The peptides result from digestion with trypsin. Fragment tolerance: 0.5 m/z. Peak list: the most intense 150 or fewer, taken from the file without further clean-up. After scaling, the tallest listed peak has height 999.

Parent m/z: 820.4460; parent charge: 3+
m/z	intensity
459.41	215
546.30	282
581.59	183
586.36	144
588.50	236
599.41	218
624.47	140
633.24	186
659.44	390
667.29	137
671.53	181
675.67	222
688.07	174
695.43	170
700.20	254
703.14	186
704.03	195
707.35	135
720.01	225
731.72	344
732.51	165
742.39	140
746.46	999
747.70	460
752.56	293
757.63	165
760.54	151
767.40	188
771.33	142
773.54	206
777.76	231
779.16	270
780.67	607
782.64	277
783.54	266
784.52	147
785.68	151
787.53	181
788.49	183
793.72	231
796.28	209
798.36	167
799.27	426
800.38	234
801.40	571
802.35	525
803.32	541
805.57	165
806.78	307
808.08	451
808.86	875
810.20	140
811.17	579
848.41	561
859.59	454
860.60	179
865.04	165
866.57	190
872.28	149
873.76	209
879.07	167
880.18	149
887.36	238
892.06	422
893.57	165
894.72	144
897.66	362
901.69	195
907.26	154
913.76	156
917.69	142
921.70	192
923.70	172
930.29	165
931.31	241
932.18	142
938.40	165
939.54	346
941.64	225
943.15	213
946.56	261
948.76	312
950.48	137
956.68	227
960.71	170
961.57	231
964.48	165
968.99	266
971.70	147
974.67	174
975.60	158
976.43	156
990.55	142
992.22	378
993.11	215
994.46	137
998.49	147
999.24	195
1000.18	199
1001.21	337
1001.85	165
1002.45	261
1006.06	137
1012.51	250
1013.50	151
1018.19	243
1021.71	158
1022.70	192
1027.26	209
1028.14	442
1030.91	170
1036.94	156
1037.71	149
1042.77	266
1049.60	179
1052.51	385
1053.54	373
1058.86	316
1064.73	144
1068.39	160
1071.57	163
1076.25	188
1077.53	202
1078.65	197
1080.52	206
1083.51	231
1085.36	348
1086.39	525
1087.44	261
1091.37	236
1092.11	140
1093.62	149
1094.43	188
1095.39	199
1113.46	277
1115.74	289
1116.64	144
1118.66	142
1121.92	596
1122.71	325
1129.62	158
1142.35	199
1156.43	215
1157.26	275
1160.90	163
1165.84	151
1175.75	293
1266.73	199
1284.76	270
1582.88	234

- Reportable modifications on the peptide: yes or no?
  No, there is none to report.

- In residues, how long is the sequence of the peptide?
  Number of residues: 25.

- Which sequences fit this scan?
  VSVLTVDELNTLGDGSISISAVAAK
Assignment confidence: firm, 99%

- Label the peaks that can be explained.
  {"459.41": "y5", "546.30": "y6 +S", "659.44": "y7 +I", "746.46": "y8 +S", "859.59": "y9 +I", "946.56": "y10 +S", "1118.66": "y12 +DG", "1175.75": "y13 +G", "588.50": "y13++", "695.43": "y15++ +TL", "752.56": "y16++ +N", "808.86": "y17++ +L", "873.76": "y18++ +E", "599.41": "b6", "956.68": "b9 +DEL", "1284.76": "b12 +NTL", "671.53": "b13++ +G", "757.63": "b15++ +DG", "801.40": "b16++ +S", "1001.21": "b20++", "1086.39": "b22++ +AV", "1121.92": "b23++ +A", "1157.26": "b24++ +A", "892.06": "b18-H2O++", "948.76": "b19-H2O++", "992.22": "b20-H2O++", "860.60": "y9 13C"}

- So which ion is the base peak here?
  The identity of the m/z 746.46 peak is y8: the last 8 residues (SISAVAAK), charge 1+.